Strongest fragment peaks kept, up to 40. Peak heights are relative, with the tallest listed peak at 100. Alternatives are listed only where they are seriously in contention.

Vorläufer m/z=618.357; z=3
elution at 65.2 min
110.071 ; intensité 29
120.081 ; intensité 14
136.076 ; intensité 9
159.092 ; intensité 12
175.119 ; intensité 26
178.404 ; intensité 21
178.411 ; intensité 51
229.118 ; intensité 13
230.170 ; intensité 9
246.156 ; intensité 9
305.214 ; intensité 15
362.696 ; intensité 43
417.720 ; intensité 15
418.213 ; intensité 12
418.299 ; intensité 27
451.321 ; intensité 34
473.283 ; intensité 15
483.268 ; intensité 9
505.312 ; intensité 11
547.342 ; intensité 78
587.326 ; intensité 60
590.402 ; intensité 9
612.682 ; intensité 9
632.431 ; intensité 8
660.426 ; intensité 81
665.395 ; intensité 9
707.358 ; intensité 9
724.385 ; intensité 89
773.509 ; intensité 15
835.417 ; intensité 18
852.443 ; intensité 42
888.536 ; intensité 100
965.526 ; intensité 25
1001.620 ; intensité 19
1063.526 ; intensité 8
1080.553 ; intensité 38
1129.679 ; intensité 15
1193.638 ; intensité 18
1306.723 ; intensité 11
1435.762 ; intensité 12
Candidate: (+304.21)-LEILDLQHNNLAR (very strong)
Molecular formula: C75[13C]7H138N22[15N]2O24
Calculated mass: 1852.0491 Da
Explained intensity: 81%
Source protein: Toll-like receptor 3 (TLR3, O15455)
Species: Homo sapiens
Measured neutral mass: 1852.049 Da
Stretches of unproven order: N10-L11
Peak identities:
175.119 → y1
246.156 → y2
473.283 → y4
587.326 → y5
724.385 → y6
362.696 → y6(2+)
852.443 → y7
965.526 → y8
483.268 → y8(2+)
1080.553 → y9
1193.638 → y10
1306.723 → y11
1435.762 → y12
418.299 → b1
547.342 → b2
660.426 → b3
773.509 → b4
888.536 → b5
1001.620 → b6
1129.679 → b7
707.358 → y6-NH3
835.417 → y7-NH3
418.213 → y7-NH3(2+)
1063.526 → y9-NH3
632.431 → a3
612.682 → precursor-NH3(3+)
229.118 → internal-LD
110.071 → immonium H
305.214 → whole tag

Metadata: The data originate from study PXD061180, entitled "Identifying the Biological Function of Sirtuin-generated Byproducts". This sample is of Homo sapiens origin. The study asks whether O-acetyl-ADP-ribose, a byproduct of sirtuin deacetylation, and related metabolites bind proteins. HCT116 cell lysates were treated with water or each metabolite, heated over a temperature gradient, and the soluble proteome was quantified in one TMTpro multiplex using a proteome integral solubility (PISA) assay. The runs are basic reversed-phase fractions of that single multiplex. Sample details: strain: HCT116; material: cell lysate; extract: soluble fraction after 48-58 °C heat gradient; multiplexed treatments: water control, O-acetyl-ADP-ribose, ADP-ribose, nicotinamide, NAD, AMP (1 mM each). The digest was prepared with trypsin. Acquisition details: instrument Orbitrap Fusion Lumos, fragmentation HCD.